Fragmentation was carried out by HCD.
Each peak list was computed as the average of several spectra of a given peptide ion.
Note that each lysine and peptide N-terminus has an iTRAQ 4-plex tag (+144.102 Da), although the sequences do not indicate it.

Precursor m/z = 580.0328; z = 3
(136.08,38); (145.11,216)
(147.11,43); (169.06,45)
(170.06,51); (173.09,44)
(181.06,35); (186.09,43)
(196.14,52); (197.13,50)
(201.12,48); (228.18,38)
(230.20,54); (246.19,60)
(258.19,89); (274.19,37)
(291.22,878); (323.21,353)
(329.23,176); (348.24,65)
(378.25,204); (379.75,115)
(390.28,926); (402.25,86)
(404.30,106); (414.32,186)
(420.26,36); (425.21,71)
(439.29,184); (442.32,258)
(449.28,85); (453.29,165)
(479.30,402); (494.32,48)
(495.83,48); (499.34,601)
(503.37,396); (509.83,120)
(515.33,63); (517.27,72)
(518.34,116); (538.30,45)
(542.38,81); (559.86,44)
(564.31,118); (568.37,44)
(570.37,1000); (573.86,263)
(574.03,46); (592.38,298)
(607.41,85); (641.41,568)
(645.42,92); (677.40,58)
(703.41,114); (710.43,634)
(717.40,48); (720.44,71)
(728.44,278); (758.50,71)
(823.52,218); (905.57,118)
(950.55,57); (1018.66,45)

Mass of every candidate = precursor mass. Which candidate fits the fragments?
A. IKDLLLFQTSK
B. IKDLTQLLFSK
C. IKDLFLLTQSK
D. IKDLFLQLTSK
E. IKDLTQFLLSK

The answer is D.

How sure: 0.99
Peak labels: 291.22 y1+ | 479.30 y3+ | 323.21 b3++ | 592.38 y4+ | 573.86 b7++ | 145.11 intact tag | 378.25 y2+ | 453.29 b5++ | 509.83 b6++ | 905.57 b5+ | 379.75 b4++ | 703.41 y5-NH3+ | 645.42 b3+ | 258.19 b1+ | 720.44 y5+ | 758.50 b4+ | 230.20 a1+ | 574.03 p-H2O+++ | 1018.66 b6+ | 274.19 y1-NH3+